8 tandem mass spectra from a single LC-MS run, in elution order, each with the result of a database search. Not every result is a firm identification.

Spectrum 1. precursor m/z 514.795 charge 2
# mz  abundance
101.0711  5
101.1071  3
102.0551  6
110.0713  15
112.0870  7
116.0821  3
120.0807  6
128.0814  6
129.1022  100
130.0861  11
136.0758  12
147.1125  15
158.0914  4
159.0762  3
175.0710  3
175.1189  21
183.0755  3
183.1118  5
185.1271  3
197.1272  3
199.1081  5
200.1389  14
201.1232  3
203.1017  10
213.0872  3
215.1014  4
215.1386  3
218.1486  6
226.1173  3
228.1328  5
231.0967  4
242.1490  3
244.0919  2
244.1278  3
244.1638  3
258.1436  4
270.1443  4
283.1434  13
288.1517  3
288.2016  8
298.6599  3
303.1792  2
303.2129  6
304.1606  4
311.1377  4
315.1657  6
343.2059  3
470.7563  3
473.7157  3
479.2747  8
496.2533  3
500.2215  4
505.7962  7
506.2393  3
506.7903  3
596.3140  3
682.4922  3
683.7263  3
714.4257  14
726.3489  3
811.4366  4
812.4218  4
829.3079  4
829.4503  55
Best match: KDAQLQGLR (0.35); alternatively something else (0.65)
Interpreted peaks:
mz,ion
101.0711,imm. Q
101.1071,a1
112.0870,imm. R-NH3
158.0914,y1-NH3
175.1189,y1
226.1173,b2-H2O
244.1278,b2
270.1443,b5-NH3(2+)
288.2016,y2
315.1657,b3
505.7962,p-H2O(2+)
714.4257,y6

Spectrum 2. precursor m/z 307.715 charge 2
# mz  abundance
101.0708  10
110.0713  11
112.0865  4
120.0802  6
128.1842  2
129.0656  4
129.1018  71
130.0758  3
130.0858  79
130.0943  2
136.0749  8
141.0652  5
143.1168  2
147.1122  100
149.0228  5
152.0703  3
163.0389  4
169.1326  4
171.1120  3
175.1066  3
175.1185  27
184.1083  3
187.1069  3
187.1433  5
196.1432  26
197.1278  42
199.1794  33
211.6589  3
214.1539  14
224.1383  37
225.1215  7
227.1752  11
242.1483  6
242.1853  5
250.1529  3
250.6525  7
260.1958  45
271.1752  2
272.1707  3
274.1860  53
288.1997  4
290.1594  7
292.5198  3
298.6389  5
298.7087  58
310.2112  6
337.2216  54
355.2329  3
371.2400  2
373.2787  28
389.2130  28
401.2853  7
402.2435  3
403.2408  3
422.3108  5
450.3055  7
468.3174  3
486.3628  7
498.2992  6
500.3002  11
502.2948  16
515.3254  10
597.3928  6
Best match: unassigned

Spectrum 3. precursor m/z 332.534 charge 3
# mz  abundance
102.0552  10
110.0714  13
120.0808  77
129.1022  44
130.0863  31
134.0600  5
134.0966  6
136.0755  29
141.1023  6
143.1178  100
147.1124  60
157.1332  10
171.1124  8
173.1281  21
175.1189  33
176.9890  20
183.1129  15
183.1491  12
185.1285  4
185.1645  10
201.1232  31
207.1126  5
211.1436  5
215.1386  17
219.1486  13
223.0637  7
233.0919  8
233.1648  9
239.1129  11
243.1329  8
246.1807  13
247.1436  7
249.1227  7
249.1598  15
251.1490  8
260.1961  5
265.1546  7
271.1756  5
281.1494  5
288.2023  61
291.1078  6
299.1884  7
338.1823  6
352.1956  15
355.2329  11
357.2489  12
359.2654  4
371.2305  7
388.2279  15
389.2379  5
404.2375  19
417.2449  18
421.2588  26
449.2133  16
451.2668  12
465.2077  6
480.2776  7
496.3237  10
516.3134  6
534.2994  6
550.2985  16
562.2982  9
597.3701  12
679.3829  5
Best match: GIEVTHIVK (0.95)
Bonds covered: 6 of 8; Residues whose order the peaks leave open: G1-I2, E3-V4
Interpreted peaks:
mz,ion
102.0552,imm. E
110.0714,imm. H
129.1022,y1-H2O
130.0863,y1-NH3
143.1178,a2
147.1124,y1
171.1124,b2
246.1807,y2
299.1884,y5(2+)
338.1823,VTH internal
352.1956,THI internal
359.2654,y3
404.2375,y7-H2O(2+)
451.2668,VTHI internal
496.3237,y4
597.3701,y5

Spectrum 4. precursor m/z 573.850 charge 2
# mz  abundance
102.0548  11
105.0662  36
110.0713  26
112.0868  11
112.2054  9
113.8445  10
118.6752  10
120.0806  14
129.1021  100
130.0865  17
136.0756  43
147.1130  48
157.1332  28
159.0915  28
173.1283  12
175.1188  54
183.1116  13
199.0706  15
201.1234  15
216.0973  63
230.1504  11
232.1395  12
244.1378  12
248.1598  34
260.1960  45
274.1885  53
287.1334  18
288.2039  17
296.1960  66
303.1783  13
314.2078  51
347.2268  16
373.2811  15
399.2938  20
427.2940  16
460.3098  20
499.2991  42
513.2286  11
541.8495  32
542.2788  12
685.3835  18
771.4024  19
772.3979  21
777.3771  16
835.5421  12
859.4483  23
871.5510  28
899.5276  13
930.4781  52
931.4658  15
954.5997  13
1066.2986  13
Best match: KM(ox)LGQILVTK (0.85); alternatively something else (0.15)
Bonds covered: 5 of 9; Residues whose order the peaks leave open: K1-M2, L3-I6
Interpreted peaks:
mz,ion
129.1021,y1-H2O
130.0865,y1-NH3
147.1130,y1
230.1504,y2-H2O
248.1598,y2
347.2268,y3
460.3098,y4
541.8495,p-CH4SO(2+)
871.5510,y8
899.5276,b8
Likely co-fragmented peptide: SQASSWPVAGR, charge 2, m/z 573.29; its peaks: y1 175.1188, b2 216.0973, y2 232.1395, b3 287.1334, y3 303.1783, y5 499.2991, y9 930.4781

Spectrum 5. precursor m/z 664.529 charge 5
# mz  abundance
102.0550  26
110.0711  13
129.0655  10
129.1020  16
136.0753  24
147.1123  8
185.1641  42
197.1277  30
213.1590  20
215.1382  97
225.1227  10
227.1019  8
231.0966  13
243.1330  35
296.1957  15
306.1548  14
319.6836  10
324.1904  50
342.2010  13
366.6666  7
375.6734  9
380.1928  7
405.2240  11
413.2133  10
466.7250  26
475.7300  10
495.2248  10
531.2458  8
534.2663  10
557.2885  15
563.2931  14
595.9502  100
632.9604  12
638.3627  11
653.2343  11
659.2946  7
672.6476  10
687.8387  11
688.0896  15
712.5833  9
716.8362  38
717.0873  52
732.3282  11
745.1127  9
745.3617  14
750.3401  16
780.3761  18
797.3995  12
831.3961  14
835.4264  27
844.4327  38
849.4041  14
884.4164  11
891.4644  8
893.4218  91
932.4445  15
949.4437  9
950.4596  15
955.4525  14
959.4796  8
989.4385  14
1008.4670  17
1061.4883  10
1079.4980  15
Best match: no confident match

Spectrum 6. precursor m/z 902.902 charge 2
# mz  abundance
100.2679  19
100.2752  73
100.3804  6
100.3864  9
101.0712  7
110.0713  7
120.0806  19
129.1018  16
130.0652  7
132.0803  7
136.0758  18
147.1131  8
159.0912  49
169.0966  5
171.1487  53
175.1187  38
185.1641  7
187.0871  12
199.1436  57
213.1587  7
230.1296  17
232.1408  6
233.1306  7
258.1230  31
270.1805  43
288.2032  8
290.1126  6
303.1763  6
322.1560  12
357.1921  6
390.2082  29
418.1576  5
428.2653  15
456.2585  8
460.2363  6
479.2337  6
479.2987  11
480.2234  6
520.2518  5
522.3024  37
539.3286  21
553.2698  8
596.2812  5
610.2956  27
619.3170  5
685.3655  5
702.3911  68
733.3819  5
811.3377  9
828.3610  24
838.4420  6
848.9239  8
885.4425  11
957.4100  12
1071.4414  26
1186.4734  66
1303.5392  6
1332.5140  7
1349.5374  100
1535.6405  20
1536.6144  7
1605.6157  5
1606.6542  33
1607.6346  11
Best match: none found

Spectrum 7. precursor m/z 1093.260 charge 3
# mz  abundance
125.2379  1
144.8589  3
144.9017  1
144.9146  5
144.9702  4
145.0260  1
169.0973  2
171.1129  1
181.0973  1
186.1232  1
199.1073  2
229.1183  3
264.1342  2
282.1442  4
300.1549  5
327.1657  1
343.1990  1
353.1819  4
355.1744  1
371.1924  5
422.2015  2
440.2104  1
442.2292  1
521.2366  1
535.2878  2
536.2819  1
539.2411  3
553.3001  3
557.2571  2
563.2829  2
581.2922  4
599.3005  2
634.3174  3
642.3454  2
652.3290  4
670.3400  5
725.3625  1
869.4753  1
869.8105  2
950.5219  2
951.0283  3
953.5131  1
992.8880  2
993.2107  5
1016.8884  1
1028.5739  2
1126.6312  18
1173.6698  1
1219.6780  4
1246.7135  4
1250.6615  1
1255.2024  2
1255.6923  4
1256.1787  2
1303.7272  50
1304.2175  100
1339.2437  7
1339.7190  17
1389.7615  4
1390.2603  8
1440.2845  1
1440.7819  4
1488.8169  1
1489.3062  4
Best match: none found

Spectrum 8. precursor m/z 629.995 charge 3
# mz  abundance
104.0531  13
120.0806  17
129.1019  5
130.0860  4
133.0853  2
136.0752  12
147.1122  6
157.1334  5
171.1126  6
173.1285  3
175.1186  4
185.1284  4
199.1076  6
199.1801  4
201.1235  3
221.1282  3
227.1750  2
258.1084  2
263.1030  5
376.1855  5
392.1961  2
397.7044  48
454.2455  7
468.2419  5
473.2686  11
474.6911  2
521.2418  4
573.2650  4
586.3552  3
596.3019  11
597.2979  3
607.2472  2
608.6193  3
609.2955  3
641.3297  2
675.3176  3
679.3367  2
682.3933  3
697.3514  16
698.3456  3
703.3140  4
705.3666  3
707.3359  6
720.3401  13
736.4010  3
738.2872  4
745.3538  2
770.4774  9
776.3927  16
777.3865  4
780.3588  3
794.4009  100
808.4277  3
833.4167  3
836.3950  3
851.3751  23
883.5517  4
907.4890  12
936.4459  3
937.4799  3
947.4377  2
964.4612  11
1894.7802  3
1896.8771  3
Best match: none found

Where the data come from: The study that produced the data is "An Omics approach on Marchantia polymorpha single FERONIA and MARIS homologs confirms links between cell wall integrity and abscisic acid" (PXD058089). Organism(s): Marchantia polymorpha. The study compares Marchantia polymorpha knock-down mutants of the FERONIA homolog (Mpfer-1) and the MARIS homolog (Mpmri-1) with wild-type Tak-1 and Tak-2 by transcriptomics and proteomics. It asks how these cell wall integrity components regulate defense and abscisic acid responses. Thalli with rhizoids ground, urea/DTT extraction, chloroform-methanol precipitation, trypsin digest; pooled library SCX StageTip fractionation; EASY-nLC 1200 C18 nanoLC, Q Exactive Plus, data-dependent Top15 HCD. Recorded for this sample: run type: fraction series; material: thallus with rhizoids; pooled conditions: Tak-1, Tak-2, Mpfer-1, Mpmri-1; extract: strong cation exchange fractionation; fraction: SCX fraction 8. Cleaved with trypsin. For these measurements the instrument was Q Exactive Plus and fragmentation was done by HCD.